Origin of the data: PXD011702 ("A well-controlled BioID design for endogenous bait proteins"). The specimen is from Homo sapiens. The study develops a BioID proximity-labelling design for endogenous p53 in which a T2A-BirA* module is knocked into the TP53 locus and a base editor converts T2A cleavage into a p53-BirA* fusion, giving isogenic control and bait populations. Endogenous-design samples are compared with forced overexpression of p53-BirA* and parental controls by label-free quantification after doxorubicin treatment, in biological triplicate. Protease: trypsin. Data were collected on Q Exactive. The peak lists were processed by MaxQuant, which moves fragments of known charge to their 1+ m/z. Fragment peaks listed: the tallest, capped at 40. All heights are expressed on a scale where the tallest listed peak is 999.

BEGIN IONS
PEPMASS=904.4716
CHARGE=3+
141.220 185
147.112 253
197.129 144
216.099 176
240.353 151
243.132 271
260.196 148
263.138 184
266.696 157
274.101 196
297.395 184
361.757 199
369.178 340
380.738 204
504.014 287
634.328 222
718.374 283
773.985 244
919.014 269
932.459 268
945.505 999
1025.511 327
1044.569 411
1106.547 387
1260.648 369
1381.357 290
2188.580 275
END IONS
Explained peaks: y1 (147.11), int(NT) (216.10), int(LE) (243.13), y2 (260.20), b3 (274.10), y6 (718.37), y8 (945.51), b10 (1025.51), y9 (1044.57), y11 (1260.65)
Peptide candidates:
* EGSPLEDLALLEALSEVVQNTENLK, probability 0.90
Chemical formula: C117H195N29O44; Explained intensity: 46%; Backbone bonds with an ion: 8 of 24; Precursor neutral mass: 2710.393 Da; Residues whose order the peaks leave open: E1-S3, P4-L10, L11-L14, S15-E16, V18-Q19, N20-N23